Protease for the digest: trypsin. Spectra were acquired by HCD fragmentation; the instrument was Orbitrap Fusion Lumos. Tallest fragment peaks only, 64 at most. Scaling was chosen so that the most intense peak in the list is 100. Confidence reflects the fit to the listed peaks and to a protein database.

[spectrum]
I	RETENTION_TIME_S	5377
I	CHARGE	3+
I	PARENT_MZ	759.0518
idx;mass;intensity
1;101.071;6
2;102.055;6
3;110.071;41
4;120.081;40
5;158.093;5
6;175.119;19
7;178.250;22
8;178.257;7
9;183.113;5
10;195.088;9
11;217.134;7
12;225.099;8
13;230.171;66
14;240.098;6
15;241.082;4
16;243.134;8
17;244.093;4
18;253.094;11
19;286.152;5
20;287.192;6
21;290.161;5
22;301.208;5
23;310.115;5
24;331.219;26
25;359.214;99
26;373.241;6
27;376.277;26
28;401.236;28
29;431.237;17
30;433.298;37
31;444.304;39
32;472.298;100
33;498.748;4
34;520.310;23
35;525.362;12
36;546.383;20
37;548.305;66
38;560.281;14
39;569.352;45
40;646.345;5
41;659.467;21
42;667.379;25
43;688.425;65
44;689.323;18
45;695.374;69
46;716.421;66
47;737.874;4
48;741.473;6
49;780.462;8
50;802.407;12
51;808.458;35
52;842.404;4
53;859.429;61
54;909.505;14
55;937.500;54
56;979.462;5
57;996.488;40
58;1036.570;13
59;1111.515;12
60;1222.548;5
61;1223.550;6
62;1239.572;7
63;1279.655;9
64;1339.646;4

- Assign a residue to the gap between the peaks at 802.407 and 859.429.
  Spacing 57.022 -> glycine (G), residue mass 57.021.

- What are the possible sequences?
  * (tmt)-GNFFLEVQDHGLEEQQR (very high, 99%)

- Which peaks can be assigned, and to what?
  101.07: imm. Q | 102.06: imm. E | 110.07: imm. H | 120.08: imm. F | 158.09: y1-NH3 | 175.12: y1 | 195.09: int(HG) | 225.10: int(DH-CO) | 230.17: intact tag | 243.13: int(LE) | 244.09: int(QD) | 253.09: int(DH) | 286.15: y2-NH3 | 287.19: b1 | 310.12: int(DHG) | 373.24: a2 | 401.24: b2 | 431.24: y3 | 498.75: y8++ | 520.31: a3 | 548.31: b3 | 560.28: y4 | 667.38: a4 | 689.32: y5 | 695.37: b4 | 780.46: a5 | 802.41: y6 | 808.46: b5 | 842.40: y7-NH3 | 859.43: y7 | 909.51: a6 | 937.50: b6 | 979.46: y8-NH3 | 996.49: y8 | 1036.57: b7 | 1111.52: y9 | 1222.55: y10-NH3 | 1223.55: y10-NH3 iso1 | 1239.57: y10 | 1279.66: b9

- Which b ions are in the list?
  b1, b2, b3, b4, b5, b6, b7 and b9.

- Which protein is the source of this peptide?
  DNA polymerase III subunit alpha (Dhaf_2410, B8FTK4), residues 168 to 184.

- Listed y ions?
  y1, y3, y4, y5, y6, y7, y8, y9 and y10.

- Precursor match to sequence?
  Calc. m/z 759.0483, error +4.6 ppm.